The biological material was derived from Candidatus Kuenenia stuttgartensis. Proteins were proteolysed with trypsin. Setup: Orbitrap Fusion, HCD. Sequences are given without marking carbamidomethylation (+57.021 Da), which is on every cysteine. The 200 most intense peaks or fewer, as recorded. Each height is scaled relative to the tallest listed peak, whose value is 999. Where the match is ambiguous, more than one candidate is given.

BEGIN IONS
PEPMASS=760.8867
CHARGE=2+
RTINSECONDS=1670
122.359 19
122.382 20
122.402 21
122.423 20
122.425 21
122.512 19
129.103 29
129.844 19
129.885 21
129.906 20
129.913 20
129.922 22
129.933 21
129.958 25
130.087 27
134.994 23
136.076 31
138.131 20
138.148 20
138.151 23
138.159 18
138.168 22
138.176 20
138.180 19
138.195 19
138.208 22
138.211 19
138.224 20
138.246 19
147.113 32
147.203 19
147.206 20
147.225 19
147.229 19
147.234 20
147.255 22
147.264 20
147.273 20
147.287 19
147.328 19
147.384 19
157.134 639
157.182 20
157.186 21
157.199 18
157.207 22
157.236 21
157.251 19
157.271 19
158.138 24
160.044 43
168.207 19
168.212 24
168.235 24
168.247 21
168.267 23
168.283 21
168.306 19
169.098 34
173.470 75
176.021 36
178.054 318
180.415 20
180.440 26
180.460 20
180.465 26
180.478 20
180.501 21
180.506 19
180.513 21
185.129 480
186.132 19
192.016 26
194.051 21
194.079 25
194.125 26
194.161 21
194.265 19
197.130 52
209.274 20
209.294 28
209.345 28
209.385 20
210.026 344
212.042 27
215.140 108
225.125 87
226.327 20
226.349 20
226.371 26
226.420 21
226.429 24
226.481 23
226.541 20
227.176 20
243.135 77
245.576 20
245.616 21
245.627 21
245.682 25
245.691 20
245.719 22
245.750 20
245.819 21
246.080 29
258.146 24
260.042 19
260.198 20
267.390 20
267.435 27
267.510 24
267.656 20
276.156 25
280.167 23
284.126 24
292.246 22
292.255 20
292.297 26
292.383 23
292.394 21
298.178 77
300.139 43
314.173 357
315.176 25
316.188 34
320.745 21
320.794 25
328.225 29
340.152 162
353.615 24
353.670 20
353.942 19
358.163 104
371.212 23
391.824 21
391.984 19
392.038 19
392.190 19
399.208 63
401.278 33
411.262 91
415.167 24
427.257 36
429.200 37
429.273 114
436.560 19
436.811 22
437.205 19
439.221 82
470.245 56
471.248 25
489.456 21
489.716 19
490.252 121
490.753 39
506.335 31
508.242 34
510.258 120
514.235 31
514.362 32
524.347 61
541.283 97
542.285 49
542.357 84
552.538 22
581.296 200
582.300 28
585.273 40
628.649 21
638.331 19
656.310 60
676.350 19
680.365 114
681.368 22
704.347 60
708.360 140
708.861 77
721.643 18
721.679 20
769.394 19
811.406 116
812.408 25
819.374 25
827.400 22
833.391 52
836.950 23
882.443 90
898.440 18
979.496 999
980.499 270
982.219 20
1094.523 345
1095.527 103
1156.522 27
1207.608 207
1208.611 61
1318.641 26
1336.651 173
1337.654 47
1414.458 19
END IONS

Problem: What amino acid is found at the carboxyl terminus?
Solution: K (lysine).

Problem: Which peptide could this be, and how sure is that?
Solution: AIELDPAMVAAYEK
Chance of being right: 99%
Other candidates: none close

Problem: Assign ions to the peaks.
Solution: y(1)-H2O = 129.103 | y(1)-NH3 = 130.087 | immonium Y = 136.076 | y(1) = 147.113 | a(2) = 157.134 | int(PA) = 169.098 | b(2) = 185.129 | b(2) 13C = 186.132 | int(IE-CO) = 215.140 | int(IE-H2O) = 225.125 | int(IE) = 243.135 | y(2)-H2O = 258.146 | y(2) = 276.156 | int(DPA) = 284.126 | int(PAM) = 300.139 | b(3) = 314.173 | b(3) 13C = 315.176 | int(ELD-H2O) = 340.152 | int(ELD) = 358.163 | int(PAMV) = 399.208 | int(DPAM) = 415.167 | b(4) = 427.257 | y(3) = 439.221 | int(PAMVA) = 470.245 | int(IELD) = 471.248 | y(9)^2 = 490.252 | y(9)^2 13C = 490.753 | y(4) = 510.258 | int(PAMVAA) = 541.283 | int(PAMVAA) 13C = 542.285 | y(5) = 581.296 | y(5) 13C = 582.300 | y(6) = 680.365 | y(6) 13C = 681.368 | y(7) = 811.406 | y(7) 13C = 812.408 | y(8) = 882.443 | y(9) = 979.496 | y(9) 13C = 980.499 | y(10) = 1094.523 | y(10) 13C = 1095.527 | y(11) = 1207.608 | y(11) 13C = 1208.611 | y(12)-H2O = 1318.641 | y(12) = 1336.651 | y(12) 13C = 1337.654

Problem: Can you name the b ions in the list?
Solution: b2, b3 and b4.